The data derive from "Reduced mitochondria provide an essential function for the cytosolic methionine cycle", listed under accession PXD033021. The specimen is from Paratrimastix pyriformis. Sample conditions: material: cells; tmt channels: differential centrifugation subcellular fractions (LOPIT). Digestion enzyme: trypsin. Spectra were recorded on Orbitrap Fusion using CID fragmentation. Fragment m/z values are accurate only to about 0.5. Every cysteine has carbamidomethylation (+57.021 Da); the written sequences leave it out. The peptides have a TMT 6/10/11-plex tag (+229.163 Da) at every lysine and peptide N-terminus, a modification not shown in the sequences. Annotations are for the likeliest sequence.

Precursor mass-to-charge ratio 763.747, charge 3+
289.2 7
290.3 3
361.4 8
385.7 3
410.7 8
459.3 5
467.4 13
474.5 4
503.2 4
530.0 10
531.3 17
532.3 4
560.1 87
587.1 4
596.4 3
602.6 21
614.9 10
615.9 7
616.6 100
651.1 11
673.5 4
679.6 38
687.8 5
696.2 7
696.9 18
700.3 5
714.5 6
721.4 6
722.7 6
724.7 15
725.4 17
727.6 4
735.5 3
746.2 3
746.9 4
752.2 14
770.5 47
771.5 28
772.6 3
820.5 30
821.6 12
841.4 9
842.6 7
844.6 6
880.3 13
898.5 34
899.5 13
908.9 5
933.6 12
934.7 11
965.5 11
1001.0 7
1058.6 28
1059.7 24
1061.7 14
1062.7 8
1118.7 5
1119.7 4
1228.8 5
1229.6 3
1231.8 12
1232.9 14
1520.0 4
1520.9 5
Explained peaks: 361.4 = b5 2+ or y3; 385.7 = y8 2+; 467.4 = b7 2+; 474.5 = y4; 503.2 = b3; 530.0 = y11 2+; 531.3 = y5; 532.3 = y5 13C; 560.1 = b9 2+; 614.9 = y13 2+; 616.6 = b10 2+; 673.5 = y7; 696.9 = b11 2+; 721.4 = b5; 725.4 = b12 2+; 735.5 = y15 2+; 770.5 = y8; 771.5 = y8 13C; 820.5 = b6; 821.6 = b6 13C; 841.4 = y9; 844.6 = b15 2+; 880.3 = b16 2+; 898.5 = y10; 899.5 = y10 13C; 933.6 = b7; 965.5 = b18 2+; 1058.6 = y11; 1059.7 = y11 13C; 1061.7 = b8; 1062.7 = b8 13C; 1118.7 = b9; 1228.8 = y13; 1229.6 = y13 13C; 1231.8 = b10; 1520.0 = b13
Rank 1: TTAFAVLQGICGAPAAGLADR
Probability: 99%
Mods: only the fixed ones
Formula: C97[13C]4H166N27[15N]O30S
Calculated monoisotopic mass: 2288.2150 Da
Matched intensity: 73%
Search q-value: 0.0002
Source protein: Auxin transport protein BIG (PAPYR_8637, A0ABQ8UET3)
Residues: 1679-1699
Species: Paratrimastix pyriformis
Neutral mass: 2288.219 Da
Order taken from the database: T1-A3, F4-A5, A19-R21